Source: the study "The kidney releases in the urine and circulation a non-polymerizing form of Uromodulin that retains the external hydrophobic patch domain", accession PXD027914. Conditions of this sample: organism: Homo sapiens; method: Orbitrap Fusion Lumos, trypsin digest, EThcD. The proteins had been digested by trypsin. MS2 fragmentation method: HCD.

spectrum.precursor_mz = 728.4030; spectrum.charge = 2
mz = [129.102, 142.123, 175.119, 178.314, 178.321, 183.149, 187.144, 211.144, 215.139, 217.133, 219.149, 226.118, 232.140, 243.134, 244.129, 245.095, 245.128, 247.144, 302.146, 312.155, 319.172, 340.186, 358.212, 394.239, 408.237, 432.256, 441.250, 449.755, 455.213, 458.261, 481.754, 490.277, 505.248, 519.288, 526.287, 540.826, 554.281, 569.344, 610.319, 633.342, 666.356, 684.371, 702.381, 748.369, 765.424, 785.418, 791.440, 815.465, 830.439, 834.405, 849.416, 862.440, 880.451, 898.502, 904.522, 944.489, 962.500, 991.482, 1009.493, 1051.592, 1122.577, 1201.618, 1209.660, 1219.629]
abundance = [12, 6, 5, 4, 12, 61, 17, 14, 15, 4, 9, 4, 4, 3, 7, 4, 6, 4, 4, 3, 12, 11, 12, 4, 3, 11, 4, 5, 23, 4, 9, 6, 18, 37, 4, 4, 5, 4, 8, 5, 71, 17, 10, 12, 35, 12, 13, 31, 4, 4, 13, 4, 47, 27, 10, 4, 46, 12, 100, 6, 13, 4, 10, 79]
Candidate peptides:
#1 FVGTFLSTIPFAR: 0.90
PTMs: none
Explained intensity: 6%
Cleavages seen: 6 of 12
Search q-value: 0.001
Measured neutral mass: 1454.791 Da
Order not fixed by the main ion series: F1-V2, G3-T4, S7-I9, P10-A12
Peak identities: y1 = 175.119, a2 = 219.149, b2 = 247.144, y4 = 490.277, y7 = 791.440, y8 = 904.522, y9 = 1051.592, y11 = 1209.660